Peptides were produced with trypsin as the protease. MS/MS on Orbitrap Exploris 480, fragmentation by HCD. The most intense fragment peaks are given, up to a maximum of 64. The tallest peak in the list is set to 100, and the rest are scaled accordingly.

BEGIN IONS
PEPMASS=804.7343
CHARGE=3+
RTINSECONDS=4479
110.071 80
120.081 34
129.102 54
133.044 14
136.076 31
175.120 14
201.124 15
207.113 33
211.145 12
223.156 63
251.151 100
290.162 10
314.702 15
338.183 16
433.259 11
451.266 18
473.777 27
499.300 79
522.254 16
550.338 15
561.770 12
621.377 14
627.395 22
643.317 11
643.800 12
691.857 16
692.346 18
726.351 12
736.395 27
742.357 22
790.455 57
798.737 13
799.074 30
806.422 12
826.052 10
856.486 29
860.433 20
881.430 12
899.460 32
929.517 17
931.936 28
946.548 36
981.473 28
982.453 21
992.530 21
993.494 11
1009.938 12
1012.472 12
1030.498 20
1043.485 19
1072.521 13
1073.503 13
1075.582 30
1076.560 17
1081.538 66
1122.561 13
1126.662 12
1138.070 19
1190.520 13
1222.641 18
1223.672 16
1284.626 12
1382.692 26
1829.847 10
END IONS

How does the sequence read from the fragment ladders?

Precursor m/z 804.7343, charge 3+, neutral mass 2411.181 Da.

y series, C-terminal end first, starting from the mass of water plus a proton (19.018):
y1 175.120: +156.102 = R
y? 499.300: +324.180 = a gap that this step does not resolve
y? 627.395: +128.095 = K
y? 790.455: +163.060 = Y
y? 946.548: +156.093 = a gap (could be R, or G + V, in either order)
y? 1075.582: +129.034 = E
y? 1222.641: +147.059 = F
Last y ion to whole peptide (MH+): 1189.55 = a gap that this step does not resolve

b series, N-terminal residue first, counted from a proton (1.007):
b2 251.151: +250.144 = a gap (could be H + L/I, in either order)
b3 338.183: +87.032 = S
b4 451.266: +113.083 = L/I
b5 550.338: +99.072 = V
b6 621.377: +71.039 = A
b7 736.395: +115.018 = D
b8 899.460: +163.065 = Y
b9 1030.498: +131.038 = M
b10 1190.520: +160.022 = C(+57.02)

Result: (250.144 Da)SLVADYMC[+57.0215]FE(156.093 Da)YK(324.180 Da)R, incomplete where a mass is shown. Each L may be isoleucine.

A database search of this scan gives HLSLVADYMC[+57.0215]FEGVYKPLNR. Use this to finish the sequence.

250.144 Da is HL, whose residues add up to 250.143.
156.093 Da is GV, whose residues add up to 156.090.
324.180 Da is PLN, whose residues add up to 324.180.
The peptide's calculated mass is 2411.177 Da.

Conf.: confident
Peak annotations: 110.071: imm H | 120.081: imm F | 133.044: imm C(cam) | 136.076: imm Y | 175.120: y1 | 201.124: internal LS | 211.145: internal PL | 223.156: a2 | 251.151: b2 | 338.183: b3 | 433.259: b4-H2O | 451.266: b4 | 473.777: y8++ | 499.300: y4 | 550.338: b5 | 621.377: b6 | 627.395: y5 | 691.857: y11++ | 692.346: y17+++ | 736.395: b7 | 790.455: y6 | 798.737: prec-H2O+++ | 799.074: prec-H2O+++ M+1 | 899.460: b8 | 929.517: y8-NH3 | 931.936: y15++ | 946.548: y8 | 981.473: y16++ | 1030.498: b9 | 1072.521: y18-H2O++ | 1075.582: y9 | 1081.538: y18++ | 1138.070: y19++ | 1190.520: b10 | 1222.641: y10 | 1382.692: y11